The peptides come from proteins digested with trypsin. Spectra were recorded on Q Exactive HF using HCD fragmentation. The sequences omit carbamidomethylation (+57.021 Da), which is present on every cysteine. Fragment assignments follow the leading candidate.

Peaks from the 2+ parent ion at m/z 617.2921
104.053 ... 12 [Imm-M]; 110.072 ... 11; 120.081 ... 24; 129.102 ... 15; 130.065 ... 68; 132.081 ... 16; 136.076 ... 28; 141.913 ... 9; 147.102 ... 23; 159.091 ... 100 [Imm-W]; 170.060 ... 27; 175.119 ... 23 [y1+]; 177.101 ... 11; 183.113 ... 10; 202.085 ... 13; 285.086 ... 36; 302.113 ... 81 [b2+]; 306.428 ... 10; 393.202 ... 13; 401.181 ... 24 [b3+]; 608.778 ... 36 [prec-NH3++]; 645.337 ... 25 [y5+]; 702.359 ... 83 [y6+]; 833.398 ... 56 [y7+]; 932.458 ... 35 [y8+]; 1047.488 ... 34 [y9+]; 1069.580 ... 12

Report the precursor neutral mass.
Result 1232.570 Da; calc: (m/z − 1.00728) × 2.

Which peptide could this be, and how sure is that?
WDVMGPEMLR (prob. 99%)

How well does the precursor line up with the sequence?
Calculated m/z 617.2914 implies an error of +1.2 ppm.

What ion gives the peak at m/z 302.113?
m/z: 302.113 | Ion: b2+ | Description: the first 2 residues (WD), charge 1+

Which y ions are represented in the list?
y1, y5, y6, y7, y8 and y9.